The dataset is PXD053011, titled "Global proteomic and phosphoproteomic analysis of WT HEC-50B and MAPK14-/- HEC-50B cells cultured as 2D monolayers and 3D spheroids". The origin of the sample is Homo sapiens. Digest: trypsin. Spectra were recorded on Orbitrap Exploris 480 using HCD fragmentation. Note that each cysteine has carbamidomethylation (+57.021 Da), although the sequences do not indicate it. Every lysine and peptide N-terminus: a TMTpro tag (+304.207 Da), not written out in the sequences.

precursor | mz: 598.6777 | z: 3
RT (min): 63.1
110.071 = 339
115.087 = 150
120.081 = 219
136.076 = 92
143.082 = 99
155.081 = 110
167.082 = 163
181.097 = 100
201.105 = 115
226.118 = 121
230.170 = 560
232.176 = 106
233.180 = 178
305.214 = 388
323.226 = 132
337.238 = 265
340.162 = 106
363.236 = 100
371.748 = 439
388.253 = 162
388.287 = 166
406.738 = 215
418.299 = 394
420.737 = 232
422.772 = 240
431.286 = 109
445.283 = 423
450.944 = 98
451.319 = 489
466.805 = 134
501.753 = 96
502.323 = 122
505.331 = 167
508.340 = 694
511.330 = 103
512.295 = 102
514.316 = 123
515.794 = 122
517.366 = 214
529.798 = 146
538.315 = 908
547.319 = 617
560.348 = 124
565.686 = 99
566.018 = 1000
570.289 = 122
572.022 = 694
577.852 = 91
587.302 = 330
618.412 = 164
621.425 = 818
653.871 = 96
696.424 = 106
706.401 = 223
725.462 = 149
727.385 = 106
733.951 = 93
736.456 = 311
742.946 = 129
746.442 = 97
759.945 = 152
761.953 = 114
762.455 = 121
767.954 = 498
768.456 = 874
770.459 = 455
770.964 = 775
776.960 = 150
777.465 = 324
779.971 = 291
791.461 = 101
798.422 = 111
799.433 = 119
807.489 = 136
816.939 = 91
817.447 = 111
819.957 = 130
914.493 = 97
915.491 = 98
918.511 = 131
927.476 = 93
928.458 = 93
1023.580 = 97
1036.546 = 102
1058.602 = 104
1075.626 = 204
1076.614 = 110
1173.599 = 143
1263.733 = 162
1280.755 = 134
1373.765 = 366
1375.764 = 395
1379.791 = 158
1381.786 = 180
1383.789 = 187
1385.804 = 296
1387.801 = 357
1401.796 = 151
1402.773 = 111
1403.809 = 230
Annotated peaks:
120.081: Imm-F
305.214: tag ion
337.238: b3++
371.748: b4-H3PO4++
418.299: b1+
420.737: b4++
445.283: b5-H3PO4++
451.319: y1+
508.340: y2+
512.295: y7-H3PO4++
517.366: b2+
538.315: b7-H3PO4++
566.018: parent-H3PO4+++
587.302: b7++
621.425: y3+
736.456: y4+
807.489: y5+
1023.580: y7-H3PO4+
1075.626: b7-H3PO4+
1173.599: b7+
Ranking: {"LVRS(+79.97)FADIGK": "70%", "IVRS(+79.97)FADIGK": "25%"}
The I/L forms fit the peaks equally well.
Measured neutral mass: 1793.011 Da